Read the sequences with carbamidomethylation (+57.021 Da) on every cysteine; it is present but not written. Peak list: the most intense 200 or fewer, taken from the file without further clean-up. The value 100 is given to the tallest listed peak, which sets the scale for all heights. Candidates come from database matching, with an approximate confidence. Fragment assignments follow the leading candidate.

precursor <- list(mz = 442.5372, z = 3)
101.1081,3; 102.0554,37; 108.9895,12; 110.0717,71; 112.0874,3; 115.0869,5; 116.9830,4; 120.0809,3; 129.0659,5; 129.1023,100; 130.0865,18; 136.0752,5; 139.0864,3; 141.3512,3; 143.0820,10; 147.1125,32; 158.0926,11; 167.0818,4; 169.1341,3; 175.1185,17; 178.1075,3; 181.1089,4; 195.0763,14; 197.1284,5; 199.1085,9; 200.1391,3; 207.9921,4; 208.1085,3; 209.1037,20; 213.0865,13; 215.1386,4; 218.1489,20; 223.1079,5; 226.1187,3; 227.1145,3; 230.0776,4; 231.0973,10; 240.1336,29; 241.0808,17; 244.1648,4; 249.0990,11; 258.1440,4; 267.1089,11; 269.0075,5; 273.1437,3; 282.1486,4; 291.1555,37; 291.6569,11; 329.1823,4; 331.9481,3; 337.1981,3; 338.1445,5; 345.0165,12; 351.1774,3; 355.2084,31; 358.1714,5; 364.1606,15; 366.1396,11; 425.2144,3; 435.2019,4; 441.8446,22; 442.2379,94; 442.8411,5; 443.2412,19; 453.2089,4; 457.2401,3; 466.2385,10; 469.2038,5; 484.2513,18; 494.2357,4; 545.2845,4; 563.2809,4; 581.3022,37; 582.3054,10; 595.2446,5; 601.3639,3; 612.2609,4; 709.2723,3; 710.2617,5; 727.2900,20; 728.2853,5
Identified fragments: 101.1081: imm(K), 102.0554: a1, 110.0717: imm(H), 129.1023: y1-18, 130.0865: y1-17, 147.1125: y1, 178.1075: y3^2, 181.1089: internal-HA-28, 200.1391: y2-18, 209.1037: internal-HA, 213.0865: internal-DP, 218.1489: y2, 230.0776: internal-ND, 231.0973: a2, 240.1336: internal-EK-18, 241.0808: b2-18, 249.0990: internal-EH-18, 258.1440: internal-EK, 267.1089: internal-EH, 282.1486: y5-18^2, 291.1555: y5^2, 291.6569: y5^2 isotope, 337.1981: y3-18, 338.1445: internal-EHA, 355.2084: y3, 358.1714: internal-KND, 364.1606: internal-PEH, 466.2385: y4-18, 484.2513: y4, 581.3022: y5, 582.3054: y5 isotope, 612.2609: b5-18, 727.2900: b6-18
Assignment: EEEKNDPEHAK
Certainty: 0.99
Modifications: none
Elemental formula: C54H84N16O23
Error: +0.2 ppm
Matched intensity: 62%
Bonds covered: 5 of 10
Measured neutral mass: 1324.590 Da

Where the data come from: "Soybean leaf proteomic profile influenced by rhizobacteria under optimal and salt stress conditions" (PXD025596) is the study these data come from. The biological source of the sample is Glycine max. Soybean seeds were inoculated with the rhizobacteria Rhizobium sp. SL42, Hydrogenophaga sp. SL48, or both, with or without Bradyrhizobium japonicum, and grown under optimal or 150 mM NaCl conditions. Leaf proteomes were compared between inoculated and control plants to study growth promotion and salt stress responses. Leaf protein extracted with a plant total protein kit after methanol/acetone washes, tryptic digestion, shotgun LC-MS/MS on Orbitrap, Mascot search against soybean RefSeq. Recorded for this sample: material: leaf; setting: growth chamber, vermiculite; time: 28 days after planting. Digest: trypsin. These spectra were measured on Q Exactive HF.